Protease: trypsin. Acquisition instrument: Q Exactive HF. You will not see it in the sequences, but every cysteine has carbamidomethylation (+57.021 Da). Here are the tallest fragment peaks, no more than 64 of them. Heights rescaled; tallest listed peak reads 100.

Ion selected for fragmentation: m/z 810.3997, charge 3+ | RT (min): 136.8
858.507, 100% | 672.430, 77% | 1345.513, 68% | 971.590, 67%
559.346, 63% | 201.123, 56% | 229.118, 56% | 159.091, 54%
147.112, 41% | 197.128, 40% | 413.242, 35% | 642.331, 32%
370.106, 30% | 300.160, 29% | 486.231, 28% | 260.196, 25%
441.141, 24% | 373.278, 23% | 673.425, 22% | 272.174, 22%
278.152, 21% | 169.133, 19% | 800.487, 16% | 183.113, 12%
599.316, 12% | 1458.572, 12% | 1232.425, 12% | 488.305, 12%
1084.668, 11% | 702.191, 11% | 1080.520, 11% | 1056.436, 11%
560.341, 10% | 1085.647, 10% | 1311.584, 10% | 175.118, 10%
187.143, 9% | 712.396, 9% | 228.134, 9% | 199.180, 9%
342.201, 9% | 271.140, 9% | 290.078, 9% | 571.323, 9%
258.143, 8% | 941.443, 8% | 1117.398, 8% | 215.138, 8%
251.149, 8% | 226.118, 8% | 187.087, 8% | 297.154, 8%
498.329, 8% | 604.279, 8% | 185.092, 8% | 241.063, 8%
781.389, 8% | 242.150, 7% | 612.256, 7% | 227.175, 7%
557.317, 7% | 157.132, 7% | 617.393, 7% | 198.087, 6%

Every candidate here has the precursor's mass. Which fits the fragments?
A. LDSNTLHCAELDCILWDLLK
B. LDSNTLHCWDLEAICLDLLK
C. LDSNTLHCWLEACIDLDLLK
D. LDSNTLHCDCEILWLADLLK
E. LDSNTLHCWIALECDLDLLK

Result: D, LDSNTLHCDCEILWLADLLK. A count of matched b and y ions gives 7 for A, 7 for B, 7 for C, 15 for D and 7 for E.

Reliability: 99%
Fragment assignments: 147.112 [y1]; 159.091 [immonium W]; 187.143 [y3(2+)]; 197.128 [internal TL-H2O]; 199.180 [internal IL-CO]; 201.123 [a2]; 215.138 [internal TL]; 227.175 [internal IL]; 229.118 [b2]; 251.149 [internal LH]; 260.196 [y2]; 290.078 [internal CE]; 342.201 [internal DLL]; 373.278 [y3]; 486.231 [internal WLAD]; 488.305 [y4]; 559.346 [y5]; 672.430 [y6]; 781.389 [b7]; 858.507 [y7]; 971.590 [y8]; 1056.436 [b9]; 1084.668 [y9]; 1345.513 [b11]; 1458.572 [b12]